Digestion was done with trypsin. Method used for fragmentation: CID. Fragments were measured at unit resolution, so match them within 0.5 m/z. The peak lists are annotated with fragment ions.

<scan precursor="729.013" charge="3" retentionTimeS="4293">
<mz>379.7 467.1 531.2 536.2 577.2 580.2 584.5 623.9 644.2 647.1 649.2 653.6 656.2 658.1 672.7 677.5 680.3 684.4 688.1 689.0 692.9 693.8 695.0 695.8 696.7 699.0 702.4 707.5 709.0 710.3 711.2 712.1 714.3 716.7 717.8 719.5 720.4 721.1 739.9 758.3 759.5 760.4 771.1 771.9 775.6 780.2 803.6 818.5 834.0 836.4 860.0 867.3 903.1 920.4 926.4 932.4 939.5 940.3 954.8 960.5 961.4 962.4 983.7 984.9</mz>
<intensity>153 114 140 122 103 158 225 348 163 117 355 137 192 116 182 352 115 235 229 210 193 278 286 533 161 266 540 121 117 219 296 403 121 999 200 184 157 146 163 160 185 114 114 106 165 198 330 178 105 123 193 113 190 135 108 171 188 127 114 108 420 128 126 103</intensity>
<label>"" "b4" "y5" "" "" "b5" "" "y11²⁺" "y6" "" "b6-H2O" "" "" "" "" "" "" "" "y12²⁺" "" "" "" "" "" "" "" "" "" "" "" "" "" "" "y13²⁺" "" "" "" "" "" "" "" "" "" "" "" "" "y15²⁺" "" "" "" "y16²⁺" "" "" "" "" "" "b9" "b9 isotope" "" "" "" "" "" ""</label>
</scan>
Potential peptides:
  DGYMISSGQPVNEYIDAAVR (confidence 90%)
Modifications: none | Molecular formula: C94H145N25O33S | Theoretical neutral mass: 2184.0157 Da | Intensity explained: 25% | Bonds covered: 7 of 19 | Stretches of unproven order: D1-M4, P10-Y14, D16-R20